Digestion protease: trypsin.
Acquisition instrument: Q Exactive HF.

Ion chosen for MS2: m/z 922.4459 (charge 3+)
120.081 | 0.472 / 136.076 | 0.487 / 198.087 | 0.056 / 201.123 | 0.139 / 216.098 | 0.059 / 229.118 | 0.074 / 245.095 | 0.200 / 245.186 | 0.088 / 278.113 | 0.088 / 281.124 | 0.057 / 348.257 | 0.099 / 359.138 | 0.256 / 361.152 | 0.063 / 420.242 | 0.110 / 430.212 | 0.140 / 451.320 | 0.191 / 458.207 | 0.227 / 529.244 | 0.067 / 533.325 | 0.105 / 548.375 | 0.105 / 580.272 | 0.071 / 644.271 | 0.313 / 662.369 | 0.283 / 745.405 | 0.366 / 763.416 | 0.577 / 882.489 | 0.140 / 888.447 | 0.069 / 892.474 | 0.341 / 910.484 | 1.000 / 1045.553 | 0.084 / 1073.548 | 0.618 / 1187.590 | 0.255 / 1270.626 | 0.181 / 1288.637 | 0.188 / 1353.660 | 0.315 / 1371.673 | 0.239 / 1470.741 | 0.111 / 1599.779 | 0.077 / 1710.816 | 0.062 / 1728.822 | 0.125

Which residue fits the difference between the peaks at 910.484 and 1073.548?
It works out to 163.064, which fits tyrosine (Y) (residue mass 163.063).

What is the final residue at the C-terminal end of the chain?
The residue is leucine or isoleucine (L/I).

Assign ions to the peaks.
245.186 -> y2 +LI; 888.447 -> y8; 420.242 -> b1 +(tmtpro)-D; 533.325 -> b2 +I; 662.369 -> b3 +E; 763.416 -> b4 +T; 910.484 -> b5 +F; 1073.548 -> b6 +Y; 1187.590 -> b7 +N; 1288.637 -> b8 +T; 745.405 -> b4-H2O; 892.474 -> b5-H2O; 1270.626 -> b8-H2O; 1371.673 -> b9-H2O; 1470.741 -> b10-H2O; 1599.779 -> b11-H2O; 1728.822 -> b12-H2O; 882.489 -> a5; 1045.553 -> a6; 198.087 -> internal NT-H2O; 201.123 -> internal TV; 216.098 -> internal NT; 229.118 -> internal VE; 245.095 -> internal PM(ox); 278.113 -> internal YN; 359.138 -> internal PM(ox)N; 361.152 -> internal M(ox)NV; 458.207 -> internal PM(ox)NV; 529.244 -> internal PM(ox)NVA; 644.271 -> internal PM(ox)NVAD; 120.081 -> immonium F; 136.076 -> immonium Y

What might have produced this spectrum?
(tmtpro)-DIETFYNTTVEEMPM(ox)NVADLI - 0.90 / (tmtpro)-DIETFYNTTVEEM(ox)PMNVADLI - 0.10
The doubt is over which residue is modified.